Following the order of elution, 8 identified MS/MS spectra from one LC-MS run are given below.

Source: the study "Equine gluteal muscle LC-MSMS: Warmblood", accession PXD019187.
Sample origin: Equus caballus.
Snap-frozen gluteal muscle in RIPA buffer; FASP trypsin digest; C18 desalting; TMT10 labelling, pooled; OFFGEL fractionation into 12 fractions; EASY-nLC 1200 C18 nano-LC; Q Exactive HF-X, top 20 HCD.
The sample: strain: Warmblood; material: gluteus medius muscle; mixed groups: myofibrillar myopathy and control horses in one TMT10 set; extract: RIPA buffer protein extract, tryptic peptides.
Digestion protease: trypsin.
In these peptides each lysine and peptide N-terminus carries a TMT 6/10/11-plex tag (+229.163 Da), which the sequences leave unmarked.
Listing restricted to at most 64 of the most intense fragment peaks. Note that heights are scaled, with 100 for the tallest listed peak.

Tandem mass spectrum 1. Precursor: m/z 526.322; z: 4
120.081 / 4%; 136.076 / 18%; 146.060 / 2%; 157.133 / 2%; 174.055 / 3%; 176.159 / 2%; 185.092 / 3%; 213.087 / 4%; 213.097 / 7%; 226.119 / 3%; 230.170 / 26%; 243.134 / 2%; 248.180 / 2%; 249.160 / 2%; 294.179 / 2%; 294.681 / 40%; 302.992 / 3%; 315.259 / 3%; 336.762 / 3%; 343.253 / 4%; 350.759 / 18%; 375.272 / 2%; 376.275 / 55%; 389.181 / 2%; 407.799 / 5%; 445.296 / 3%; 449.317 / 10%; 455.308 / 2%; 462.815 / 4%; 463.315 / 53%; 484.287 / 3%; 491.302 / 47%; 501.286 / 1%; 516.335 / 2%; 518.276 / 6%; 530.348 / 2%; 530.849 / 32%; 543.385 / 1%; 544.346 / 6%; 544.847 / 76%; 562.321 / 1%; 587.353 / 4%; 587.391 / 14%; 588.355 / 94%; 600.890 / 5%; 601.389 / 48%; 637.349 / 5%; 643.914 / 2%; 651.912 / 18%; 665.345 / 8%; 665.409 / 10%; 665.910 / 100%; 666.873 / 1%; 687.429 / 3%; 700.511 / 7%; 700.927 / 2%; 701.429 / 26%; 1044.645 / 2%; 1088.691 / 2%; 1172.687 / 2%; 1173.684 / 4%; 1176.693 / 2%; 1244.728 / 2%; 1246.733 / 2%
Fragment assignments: y1 = 376.275, y2 = 491.302, y3 = 588.355, y3++ = 294.681, y11+++ = 587.353, b1 = 343.253, b2 = 700.511, b2++ = 350.759, b4++ = 463.315, b5 = 1088.691, b5++ = 544.847, b6++ = 601.389, b7++ = 665.910, a1 = 315.259, precursor+++ = 701.429, int(PD-CO) = 185.092, int(PD) = 213.087, int(PQ) = 226.119, int(LE) = 243.134, int(PQY) = 389.181, immonium Y = 136.076, intact tag = 230.170
Best match: LKPQYLEALPDK
Assignment confidence: 0.99
Lower-ranked matches: none in contention

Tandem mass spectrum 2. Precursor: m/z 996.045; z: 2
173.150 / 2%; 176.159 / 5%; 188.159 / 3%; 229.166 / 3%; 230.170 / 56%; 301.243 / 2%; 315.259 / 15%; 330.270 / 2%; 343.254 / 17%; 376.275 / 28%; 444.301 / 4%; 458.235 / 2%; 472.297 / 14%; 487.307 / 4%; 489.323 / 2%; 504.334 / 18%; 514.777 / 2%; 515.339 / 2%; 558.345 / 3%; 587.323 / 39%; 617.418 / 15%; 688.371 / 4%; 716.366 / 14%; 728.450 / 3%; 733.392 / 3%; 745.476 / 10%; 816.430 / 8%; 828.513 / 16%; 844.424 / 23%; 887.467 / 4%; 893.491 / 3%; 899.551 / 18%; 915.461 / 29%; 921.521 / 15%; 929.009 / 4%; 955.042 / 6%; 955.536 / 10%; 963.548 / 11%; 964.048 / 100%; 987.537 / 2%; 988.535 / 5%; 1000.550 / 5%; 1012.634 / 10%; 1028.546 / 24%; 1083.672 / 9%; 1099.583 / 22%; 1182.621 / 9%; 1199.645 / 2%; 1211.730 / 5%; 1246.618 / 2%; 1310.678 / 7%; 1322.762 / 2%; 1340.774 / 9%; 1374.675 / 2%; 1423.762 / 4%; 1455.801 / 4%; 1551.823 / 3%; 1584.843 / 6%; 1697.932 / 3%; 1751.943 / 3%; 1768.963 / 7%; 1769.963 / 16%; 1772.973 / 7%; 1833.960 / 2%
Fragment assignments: y1 = 376.275, y2 = 504.334, y3 = 617.418, y4 = 745.476, y6 = 963.548, b1 = 343.254, b2 = 472.297, b3 = 587.323, b4 = 716.366, b5 = 844.424, b6 = 915.461, b7 = 1028.546, b8 = 1099.583, b9 = 1246.618, b10 = 1374.675, y2-NH3 = 487.307, y4-NH3 = 728.450, y5-CH4SO = 828.513, y6-CH4SO = 899.551, y7-CH4SO = 1012.634, y8-CH4SO = 1083.672, y9-CH4SO = 1211.730, y10-CH4SO = 1340.774, y11-CH4SO = 1455.801, y12-CH4SO = 1584.843, b9-CH4SO = 1182.621, b10-CH4SO = 1310.678, b11-CH4SO = 1423.762, b12-CH4SO = 1551.823, a1 = 315.259, a2 = 444.301, a4 = 688.371, a5 = 816.430, a6 = 887.467, a7 = 1000.550, precursor-CH4SO++ = 964.048, precursor-NH3++ = 987.537, intact tag = 230.170
Best match: IEDEQALAM[Oxidation]QLQK
Assignment confidence: 0.99
Lower-ranked matches: none in contention

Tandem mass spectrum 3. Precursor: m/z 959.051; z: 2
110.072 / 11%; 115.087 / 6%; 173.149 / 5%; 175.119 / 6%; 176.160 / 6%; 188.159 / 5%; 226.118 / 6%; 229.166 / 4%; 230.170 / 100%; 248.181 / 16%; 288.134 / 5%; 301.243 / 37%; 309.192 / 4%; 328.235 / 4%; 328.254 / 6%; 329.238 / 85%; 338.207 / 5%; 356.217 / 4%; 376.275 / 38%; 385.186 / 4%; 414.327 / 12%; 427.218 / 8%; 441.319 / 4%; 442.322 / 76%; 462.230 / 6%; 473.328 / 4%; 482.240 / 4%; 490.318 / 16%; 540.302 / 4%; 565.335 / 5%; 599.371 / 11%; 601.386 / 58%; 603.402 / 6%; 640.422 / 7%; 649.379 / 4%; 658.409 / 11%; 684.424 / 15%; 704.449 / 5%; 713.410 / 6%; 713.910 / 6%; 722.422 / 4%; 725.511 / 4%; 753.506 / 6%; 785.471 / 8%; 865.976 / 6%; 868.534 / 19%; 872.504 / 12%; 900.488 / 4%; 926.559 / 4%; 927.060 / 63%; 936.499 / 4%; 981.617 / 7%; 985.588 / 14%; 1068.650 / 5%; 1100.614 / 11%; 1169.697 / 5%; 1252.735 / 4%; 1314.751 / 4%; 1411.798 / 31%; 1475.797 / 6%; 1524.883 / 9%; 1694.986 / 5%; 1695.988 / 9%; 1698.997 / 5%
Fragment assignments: y1 = 376.275, y3 = 601.386, y6 = 936.499, y11 = 1475.797, b1 = 329.238, b2 = 442.322, b4 = 640.422, b5 = 753.506, b6 = 868.534, b7 = 981.617, b8 = 1068.650, b9 = 1169.697, y4-CH4SO = 684.424, y5-CH4SO = 785.471, y6-CH4SO = 872.504, y7-CH4SO = 985.588, y8-CH4SO = 1100.614, y10-CH4SO = 1314.751, y11-CH4SO = 1411.798, y12-CH4SO = 1524.883, b10-CH4SO = 1252.735, a1 = 301.243, a2 = 414.327, a5 = 725.511, precursor-CH4SO++ = 927.060, int(PQ) = 226.118, int(PTID) = 427.218, int(PTIDL) = 540.302, intact tag = 230.170
Best match: VLPTIDLSTM[Oxidation]PQK
Assignment confidence: 0.99
Lower-ranked matches: none in contention

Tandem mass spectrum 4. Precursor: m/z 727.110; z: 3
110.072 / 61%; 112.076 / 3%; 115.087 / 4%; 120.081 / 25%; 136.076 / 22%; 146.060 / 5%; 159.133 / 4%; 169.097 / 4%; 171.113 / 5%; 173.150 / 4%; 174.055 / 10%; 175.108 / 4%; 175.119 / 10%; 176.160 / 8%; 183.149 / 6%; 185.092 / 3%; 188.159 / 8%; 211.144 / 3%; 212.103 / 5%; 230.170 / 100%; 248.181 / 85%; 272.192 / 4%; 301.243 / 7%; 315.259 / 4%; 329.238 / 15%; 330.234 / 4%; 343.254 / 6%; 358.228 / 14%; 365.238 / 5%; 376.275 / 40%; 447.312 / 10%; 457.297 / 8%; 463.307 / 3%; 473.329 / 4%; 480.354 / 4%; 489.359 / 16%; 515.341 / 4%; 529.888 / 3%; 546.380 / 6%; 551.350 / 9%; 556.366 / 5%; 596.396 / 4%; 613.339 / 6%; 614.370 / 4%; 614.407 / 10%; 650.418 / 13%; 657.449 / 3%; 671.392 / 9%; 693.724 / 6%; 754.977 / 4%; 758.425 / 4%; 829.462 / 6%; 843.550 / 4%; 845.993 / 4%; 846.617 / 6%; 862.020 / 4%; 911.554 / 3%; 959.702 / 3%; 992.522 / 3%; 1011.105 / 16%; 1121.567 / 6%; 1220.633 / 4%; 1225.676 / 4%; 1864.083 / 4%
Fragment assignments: y1 = 376.275, y2 = 489.359, y3 = 846.617, y4 = 959.702, y4++ = 480.354, y5++ = 529.888, y9++ = 754.977, y11++ = 862.020, y12++ = 911.554, b1 = 358.228, b2 = 457.297, b3 = 556.366, b4 = 671.392, b5 = 758.425, b6 = 829.462, b7 = 992.522, b8 = 1121.567, b9 = 1220.633, b11++ = 845.993, a1 = 330.234, immonium Y = 136.076, intact tag = 230.170
Best match: QVVDSAYEVIKLK
Assignment confidence: 0.99
Lower-ranked matches: none in contention

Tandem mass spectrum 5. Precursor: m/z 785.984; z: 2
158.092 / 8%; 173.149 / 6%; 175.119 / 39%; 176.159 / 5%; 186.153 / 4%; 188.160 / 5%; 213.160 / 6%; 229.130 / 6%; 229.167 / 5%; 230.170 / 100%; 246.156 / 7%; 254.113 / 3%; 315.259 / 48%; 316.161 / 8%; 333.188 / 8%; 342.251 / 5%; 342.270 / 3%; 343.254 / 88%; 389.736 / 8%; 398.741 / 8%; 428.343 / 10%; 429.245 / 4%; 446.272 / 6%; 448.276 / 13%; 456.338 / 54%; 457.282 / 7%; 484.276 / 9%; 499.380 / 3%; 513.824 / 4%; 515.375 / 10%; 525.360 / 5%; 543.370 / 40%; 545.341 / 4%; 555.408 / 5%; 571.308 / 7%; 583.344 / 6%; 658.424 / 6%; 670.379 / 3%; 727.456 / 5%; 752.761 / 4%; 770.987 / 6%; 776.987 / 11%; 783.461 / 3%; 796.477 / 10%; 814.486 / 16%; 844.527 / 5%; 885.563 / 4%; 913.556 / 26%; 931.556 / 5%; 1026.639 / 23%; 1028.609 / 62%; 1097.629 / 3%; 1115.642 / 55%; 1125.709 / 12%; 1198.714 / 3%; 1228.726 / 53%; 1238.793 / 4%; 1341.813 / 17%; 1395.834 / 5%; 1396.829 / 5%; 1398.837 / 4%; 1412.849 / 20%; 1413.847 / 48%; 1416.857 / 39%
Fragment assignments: y1 = 175.119, y2 = 246.156, y3 = 333.188, y4 = 446.272, y5 = 545.341, y6 = 658.424, y8 = 844.527, y9 = 931.556, y10 = 1028.609, y11 = 1115.642, y12 = 1228.726, b1 = 343.254, b2 = 456.338, b3 = 543.370, b5 = 727.456, b6 = 814.486, b7 = 913.556, b8 = 1026.639, b9 = 1125.709, b10 = 1238.793, y1-NH3 = 158.092, y2-NH3 = 229.130, y3-NH3 = 316.161, y4-NH3 = 429.245, y11-H2O = 1097.629, b3-H2O = 525.360, b6-H2O = 796.477, a1 = 315.259, a2 = 428.343, a3 = 515.375, a7 = 885.563, precursor-H2O++ = 776.987, int(VL) = 213.160, int(PSSVL) = 484.276, int(PSSVLV) = 583.344, intact tag = 230.170
Best match: LLSPSSVLVISAR
Assignment confidence: 0.99
Lower-ranked matches: none in contention

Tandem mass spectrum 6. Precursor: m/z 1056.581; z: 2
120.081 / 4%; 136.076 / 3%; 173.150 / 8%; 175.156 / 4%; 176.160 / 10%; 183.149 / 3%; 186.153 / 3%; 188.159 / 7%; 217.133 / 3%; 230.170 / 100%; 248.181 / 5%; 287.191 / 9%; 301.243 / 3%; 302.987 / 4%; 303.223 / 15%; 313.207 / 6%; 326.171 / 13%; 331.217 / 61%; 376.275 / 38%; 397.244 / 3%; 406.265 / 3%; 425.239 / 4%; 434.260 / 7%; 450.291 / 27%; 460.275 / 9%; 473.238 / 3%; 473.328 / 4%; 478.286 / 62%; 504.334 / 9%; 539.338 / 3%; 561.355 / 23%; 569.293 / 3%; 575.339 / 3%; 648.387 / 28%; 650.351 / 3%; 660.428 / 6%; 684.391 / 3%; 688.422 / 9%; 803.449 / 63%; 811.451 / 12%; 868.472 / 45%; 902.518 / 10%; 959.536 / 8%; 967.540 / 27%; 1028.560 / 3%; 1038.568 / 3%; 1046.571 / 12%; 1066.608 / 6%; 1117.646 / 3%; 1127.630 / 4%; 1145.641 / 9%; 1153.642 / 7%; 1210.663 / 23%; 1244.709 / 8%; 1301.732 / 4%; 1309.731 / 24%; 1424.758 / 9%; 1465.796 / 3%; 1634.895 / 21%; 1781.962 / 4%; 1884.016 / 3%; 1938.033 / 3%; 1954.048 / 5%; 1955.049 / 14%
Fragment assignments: y1 = 376.275, y2 = 504.334, y3 = 561.355, y4 = 648.387, y5 = 811.451, y6 = 868.472, y7 = 967.540, y8 = 1066.608, y9 = 1153.642, y10 = 1210.663, y11 = 1309.731, y12 = 1424.758, y14 = 1634.895, y15 = 1781.962, b1 = 331.217, b2 = 478.286, b3 = 575.339, b4 = 688.422, b5 = 803.449, b6 = 902.518, b7 = 959.536, b8 = 1046.571, b9 = 1145.641, b10 = 1244.709, b11 = 1301.732, b2-H2O = 460.275, b8-H2O = 1028.560, b9-H2O = 1127.630, a1 = 303.223, a2 = 450.291, a4 = 660.428, a9 = 1117.646, int(PLD) = 326.171, int(PLDV) = 425.239, int(FPLD) = 473.238, int(PLDVGS) = 569.293, immonium F = 120.081, immonium Y = 136.076, intact tag = 230.170
Best match: TFPLDVGSVVGYSGQK
Assignment confidence: 0.99
Lower-ranked matches: none in contention

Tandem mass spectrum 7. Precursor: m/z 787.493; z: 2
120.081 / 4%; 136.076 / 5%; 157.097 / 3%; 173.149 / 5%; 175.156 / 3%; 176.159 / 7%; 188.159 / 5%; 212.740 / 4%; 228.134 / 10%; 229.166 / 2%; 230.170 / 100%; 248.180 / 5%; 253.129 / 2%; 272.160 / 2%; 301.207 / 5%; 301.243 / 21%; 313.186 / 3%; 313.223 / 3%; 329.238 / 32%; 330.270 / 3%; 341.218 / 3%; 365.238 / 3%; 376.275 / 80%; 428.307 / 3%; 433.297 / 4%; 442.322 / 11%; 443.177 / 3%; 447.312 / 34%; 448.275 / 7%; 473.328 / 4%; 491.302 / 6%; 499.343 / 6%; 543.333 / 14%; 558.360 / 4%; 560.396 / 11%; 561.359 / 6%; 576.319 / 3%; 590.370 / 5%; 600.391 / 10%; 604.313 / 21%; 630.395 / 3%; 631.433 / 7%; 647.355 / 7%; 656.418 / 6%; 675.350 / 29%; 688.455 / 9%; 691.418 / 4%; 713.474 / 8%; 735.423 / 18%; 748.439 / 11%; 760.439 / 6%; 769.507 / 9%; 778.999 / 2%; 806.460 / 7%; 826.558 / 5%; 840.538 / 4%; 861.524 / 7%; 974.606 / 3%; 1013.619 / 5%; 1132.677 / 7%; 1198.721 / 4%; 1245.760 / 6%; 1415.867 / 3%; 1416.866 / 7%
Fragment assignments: y1 = 376.275, y2 = 491.302, y3 = 590.370, y4 = 691.418, y5 = 748.439, y6 = 861.524, y7 = 974.606, y9 = 1132.677, y10 = 1245.760, b1 = 329.238, b2 = 442.322, b3 = 499.343, b4 = 600.391, b5 = 713.474, b6 = 826.558, b10 = 1198.721, a1 = 301.243, int(IGT) = 272.160, intact tag = 230.170
Best match: VIGTLLGTVDK
Assignment confidence: 0.99
Lower-ranked matches: none in contention

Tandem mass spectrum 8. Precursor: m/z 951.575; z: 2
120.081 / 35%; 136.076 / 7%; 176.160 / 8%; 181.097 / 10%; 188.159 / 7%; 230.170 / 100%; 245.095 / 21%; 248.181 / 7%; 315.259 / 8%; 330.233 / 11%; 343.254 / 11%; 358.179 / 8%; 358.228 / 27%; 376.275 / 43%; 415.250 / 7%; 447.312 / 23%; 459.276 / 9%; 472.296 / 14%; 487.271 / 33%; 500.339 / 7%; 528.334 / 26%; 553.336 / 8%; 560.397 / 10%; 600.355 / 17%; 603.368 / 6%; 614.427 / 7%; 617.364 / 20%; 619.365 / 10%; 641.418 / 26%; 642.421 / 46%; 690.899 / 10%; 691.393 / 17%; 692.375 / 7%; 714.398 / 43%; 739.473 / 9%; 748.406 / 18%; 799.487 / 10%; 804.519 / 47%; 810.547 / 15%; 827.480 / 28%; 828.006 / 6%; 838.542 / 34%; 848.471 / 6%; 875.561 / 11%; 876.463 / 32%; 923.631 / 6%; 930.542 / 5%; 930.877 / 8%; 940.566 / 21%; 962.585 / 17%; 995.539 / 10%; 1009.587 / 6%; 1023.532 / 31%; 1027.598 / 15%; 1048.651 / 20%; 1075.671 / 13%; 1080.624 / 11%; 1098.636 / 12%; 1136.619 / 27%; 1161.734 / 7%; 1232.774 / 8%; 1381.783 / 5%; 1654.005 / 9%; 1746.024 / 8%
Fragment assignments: y1 = 376.275, y2 = 447.312, y3 = 560.397, y5 = 804.519, y6 = 875.561, y7 = 962.585, y8 = 1075.671, b1 = 358.228, b2 = 487.271, b3 = 600.355, b4 = 714.398, b5 = 827.480, b6 = 940.566, b7 = 1027.598, b8 = 1098.636, b7-H2O = 1009.587, b8-H2O = 1080.624, a1 = 330.233, a2 = 459.276, a5 = 799.487, immonium F = 120.081, intact tag = 230.170
Best match: QELNILSAPFLAK
Assignment confidence: 0.99
Lower-ranked matches: none in contention